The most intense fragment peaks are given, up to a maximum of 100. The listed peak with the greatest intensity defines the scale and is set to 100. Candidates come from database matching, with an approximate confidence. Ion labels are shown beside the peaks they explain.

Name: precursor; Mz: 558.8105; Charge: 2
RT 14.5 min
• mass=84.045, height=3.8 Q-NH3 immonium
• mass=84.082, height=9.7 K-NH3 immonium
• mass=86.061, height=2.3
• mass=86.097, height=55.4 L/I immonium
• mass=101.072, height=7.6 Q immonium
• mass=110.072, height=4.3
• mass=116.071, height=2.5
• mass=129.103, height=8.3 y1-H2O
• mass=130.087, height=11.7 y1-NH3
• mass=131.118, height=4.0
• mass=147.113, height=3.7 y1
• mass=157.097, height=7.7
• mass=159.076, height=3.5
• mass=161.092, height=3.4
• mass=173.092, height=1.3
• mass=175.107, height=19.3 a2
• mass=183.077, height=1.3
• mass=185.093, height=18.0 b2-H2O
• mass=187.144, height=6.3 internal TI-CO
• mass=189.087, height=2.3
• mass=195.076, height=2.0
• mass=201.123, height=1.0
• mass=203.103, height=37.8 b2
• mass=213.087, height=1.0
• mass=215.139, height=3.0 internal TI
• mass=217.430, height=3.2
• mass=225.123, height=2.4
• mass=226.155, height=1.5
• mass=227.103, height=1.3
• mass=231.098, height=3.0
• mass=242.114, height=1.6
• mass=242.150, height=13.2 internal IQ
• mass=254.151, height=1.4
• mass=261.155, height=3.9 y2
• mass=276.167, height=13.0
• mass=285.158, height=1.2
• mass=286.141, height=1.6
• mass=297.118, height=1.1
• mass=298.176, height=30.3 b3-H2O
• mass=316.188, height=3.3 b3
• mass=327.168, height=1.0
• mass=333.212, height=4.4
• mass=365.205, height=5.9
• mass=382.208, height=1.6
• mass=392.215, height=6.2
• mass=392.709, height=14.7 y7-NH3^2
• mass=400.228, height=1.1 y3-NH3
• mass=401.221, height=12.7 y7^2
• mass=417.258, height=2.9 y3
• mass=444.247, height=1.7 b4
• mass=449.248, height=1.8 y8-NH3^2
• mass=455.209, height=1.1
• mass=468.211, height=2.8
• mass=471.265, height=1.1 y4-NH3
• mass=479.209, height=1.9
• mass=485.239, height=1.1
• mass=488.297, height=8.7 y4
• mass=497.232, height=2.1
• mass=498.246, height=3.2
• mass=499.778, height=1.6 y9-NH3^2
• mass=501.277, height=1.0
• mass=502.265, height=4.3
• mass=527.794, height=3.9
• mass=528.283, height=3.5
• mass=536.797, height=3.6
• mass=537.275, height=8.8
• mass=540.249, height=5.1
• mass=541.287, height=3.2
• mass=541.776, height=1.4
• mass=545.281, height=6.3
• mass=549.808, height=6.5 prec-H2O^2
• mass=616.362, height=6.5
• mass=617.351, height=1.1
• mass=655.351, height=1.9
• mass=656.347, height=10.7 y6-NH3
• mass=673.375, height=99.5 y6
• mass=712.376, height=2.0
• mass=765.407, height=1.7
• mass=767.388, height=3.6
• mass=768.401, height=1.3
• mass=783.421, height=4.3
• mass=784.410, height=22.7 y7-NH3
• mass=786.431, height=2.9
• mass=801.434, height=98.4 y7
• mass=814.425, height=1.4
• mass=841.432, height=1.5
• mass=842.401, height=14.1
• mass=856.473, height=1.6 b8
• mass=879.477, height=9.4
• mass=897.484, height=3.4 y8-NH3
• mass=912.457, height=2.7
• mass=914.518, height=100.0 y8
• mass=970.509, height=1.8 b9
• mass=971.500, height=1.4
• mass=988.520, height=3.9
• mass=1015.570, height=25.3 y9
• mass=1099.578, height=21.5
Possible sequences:
* TTIQGQARNK: 0.99
Modifications: none
Formula: C45H81N17O16
Error: +1.5 ppm
Species: Homo sapiens
Measured neutral mass: 1115.606 Da
Residues the ladder does not order: G5-Q6

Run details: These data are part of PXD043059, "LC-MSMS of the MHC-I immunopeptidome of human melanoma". Source organism: Homo sapiens. Recorded for this sample: extract: MHC class I immunoprecipitated peptides. Sample preparation did not include digestion with a protease. Instrument of acquisition: orbitrap.